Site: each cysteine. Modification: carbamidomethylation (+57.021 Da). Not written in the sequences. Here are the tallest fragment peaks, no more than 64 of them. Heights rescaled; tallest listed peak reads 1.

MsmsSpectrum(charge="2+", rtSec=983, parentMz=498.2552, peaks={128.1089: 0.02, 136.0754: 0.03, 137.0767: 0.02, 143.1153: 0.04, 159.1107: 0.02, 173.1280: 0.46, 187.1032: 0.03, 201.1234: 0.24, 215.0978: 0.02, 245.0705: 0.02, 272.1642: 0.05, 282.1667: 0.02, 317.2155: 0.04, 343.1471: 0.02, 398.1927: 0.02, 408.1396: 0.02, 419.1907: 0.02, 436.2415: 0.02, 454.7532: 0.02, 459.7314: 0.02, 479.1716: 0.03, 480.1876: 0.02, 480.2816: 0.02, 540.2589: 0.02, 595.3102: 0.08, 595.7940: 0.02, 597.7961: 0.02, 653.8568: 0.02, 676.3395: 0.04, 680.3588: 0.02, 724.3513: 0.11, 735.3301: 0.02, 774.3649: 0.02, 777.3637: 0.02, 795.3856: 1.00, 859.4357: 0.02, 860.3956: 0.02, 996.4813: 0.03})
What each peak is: {"y7": 795.39, "a2": 173.13, "b2": 201.12, "y6": 724.35, "y5": 595.31, "b3": 272.16, "y3": 317.22, "imm. Y": 136.08, "y7^2": 398.19, "internal-EDY": 408.14, "y4": 480.28, "b7-18": 774.36, "y7-18": 777.36}
Peptide: SIAEDYLGK - almost certain, 99%
Modified residues: none; Theoretical neutral mass: 994.4971 Da; Error: -1.3 ppm; Bonds covered: 5 of 8; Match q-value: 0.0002; Order not fixed by the main ion series: S1-I2, L7-K9

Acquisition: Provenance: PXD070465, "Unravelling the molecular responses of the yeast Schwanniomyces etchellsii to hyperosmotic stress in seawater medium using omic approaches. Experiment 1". Recorded for this sample: organism: Schwanniomyces etchellsii; strain: CECT 11406; material: yeast cells. Digestion protease: trypsin. These spectra were measured on TripleTOF 6600+.